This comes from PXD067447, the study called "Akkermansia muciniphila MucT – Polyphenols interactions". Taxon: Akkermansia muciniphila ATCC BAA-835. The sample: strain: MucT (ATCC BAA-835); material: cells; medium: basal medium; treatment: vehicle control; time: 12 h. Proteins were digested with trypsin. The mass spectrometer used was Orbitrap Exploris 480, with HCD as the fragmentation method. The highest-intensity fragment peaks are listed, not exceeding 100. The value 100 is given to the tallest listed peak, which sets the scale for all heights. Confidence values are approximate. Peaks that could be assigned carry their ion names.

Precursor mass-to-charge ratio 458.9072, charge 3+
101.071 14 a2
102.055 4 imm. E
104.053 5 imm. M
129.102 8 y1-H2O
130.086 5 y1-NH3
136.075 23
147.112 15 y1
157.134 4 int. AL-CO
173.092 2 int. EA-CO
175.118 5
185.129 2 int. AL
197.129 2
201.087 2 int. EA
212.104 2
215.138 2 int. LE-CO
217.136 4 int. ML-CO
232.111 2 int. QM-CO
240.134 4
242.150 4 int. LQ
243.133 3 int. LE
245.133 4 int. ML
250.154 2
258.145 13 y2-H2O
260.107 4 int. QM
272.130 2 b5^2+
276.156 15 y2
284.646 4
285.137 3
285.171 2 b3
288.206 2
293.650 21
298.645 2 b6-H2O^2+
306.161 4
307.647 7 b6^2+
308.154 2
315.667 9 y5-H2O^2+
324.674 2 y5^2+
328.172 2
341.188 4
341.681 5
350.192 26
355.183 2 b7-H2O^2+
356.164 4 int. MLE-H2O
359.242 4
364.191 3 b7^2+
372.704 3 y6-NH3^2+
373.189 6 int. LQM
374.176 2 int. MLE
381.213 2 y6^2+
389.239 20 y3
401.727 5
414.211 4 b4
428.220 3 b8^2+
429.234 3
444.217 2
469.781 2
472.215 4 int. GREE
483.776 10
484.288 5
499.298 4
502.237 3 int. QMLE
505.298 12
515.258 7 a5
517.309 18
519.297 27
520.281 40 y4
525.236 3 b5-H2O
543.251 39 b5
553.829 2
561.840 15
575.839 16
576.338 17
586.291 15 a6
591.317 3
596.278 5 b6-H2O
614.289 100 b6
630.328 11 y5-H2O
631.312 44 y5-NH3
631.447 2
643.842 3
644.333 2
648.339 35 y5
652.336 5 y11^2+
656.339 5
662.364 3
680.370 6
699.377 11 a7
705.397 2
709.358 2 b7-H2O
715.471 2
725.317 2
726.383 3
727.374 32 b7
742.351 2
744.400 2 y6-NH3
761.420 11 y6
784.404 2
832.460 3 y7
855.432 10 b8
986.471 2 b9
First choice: AGREEALQMLEK [99%]
Modifications: none | Elemental formula: C57H99N17O20S | From protein: Thioredoxin domain (Amuc_1841, B2UN47) | Measured neutral mass: 1373.700 Da